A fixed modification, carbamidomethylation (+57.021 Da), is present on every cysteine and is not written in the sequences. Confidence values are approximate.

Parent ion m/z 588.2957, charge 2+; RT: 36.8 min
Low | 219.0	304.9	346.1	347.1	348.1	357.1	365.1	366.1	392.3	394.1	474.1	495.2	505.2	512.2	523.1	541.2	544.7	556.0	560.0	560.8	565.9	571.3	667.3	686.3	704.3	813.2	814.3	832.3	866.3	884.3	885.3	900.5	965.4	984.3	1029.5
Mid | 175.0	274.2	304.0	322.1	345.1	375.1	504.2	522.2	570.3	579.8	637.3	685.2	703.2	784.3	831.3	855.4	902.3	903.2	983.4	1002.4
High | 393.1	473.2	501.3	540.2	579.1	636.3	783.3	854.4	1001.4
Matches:
#1 SSFAFYQAVR (99%)
PTMs: none | Calculated monoisotopic mass: 1174.5771 Da | Intensity explained: 89% | Cleavages seen: 8 of 9 | Stretches of unproven order: V9-R10
Annotated peaks: 175.0 = b2 or y1, 274.2 = y2, 304.0 = b3-H2O, 322.1 = b3, 345.1 = y3, 365.1 = a4, 375.1 = b4-H2O, 392.3 = y6^2, 393.1 = b4, 394.1 = b4 iso1, 473.2 = y4, 474.1 = y4 iso1, 501.3 = y8^2, 512.2 = a5, 522.2 = b5-H2O, 523.1 = b5-H2O iso1, 540.2 = b5, 541.2 = b5 iso1, 544.7 = y9^2, 579.1 = prec-H2O^2, 636.3 = y5, 637.3 = y5 iso1, 685.2 = b6-H2O, 703.2 = b6, 704.3 = b6 iso1, 783.3 = y6, 784.3 = y6 iso1, 813.2 = b7-H2O, 831.3 = b7, 832.3 = b7 iso1, 854.4 = y7, 855.4 = y7 iso1, 884.3 = b8-H2O, 902.3 = b8, 903.2 = b8 iso1, 983.4 = b9-H2O, 1001.4 = y8 or b9

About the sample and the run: The fragmentation method was CID, and the measurements were made on Orbitrap Fusion ETD. Fragment masses are of low resolution, good to about 0.5 m/z. These are synthetic peptides, not a digest.